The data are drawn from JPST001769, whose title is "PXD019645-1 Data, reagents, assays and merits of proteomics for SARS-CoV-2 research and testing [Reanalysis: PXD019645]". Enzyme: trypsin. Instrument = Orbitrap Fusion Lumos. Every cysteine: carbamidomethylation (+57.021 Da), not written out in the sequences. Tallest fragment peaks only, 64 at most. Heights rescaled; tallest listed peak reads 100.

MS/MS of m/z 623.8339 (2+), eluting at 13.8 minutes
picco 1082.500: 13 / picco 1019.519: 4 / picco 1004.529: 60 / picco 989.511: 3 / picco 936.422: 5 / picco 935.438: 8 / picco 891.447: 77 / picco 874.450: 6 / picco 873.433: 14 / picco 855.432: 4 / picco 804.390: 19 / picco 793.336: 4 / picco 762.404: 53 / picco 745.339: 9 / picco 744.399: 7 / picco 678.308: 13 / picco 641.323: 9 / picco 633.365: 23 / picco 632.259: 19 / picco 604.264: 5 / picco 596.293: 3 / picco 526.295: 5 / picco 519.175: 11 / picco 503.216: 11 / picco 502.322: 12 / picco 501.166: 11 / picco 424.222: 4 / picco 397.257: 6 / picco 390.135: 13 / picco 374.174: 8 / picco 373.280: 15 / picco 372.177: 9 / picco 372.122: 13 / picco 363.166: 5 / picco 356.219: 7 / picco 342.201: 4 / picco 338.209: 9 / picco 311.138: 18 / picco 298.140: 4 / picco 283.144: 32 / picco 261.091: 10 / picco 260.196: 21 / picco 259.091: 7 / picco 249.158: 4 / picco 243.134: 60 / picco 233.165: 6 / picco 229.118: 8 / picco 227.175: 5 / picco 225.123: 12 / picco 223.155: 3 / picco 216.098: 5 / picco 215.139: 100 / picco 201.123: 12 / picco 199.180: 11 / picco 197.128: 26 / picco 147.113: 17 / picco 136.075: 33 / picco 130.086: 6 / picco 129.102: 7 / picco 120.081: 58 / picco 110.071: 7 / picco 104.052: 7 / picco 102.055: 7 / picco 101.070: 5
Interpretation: ELLEEMEILK (confidence 99%)
Modifications: none; Calculated monoisotopic mass: 1245.6526 Da; Error: +0.5 ppm; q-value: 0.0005; Neutral mass: 1245.653 Da
Assigned peaks:
102.055: a1
104.052: imm M
129.102: y1-H2O
130.086: y1-NH3
147.113: y1
199.180: LL-CO internal
215.139: a2
225.123: b2-H2O
227.175: LL internal
243.134: b2
259.091: EE internal
260.196: y2
261.091: EM internal
338.209: b3-H2O
356.219: b3
372.122: EEM-H2O internal
372.177: LEE internal
373.280: y3
374.174: MEI internal
390.135: EEM internal
502.322: y4
503.216: LEEM internal
519.175: EEME internal
596.293: b5-H2O
633.365: y5
744.399: y6-H2O
745.339: b6
762.404: y6
873.433: y7-H2O
891.447: y7
1004.529: y8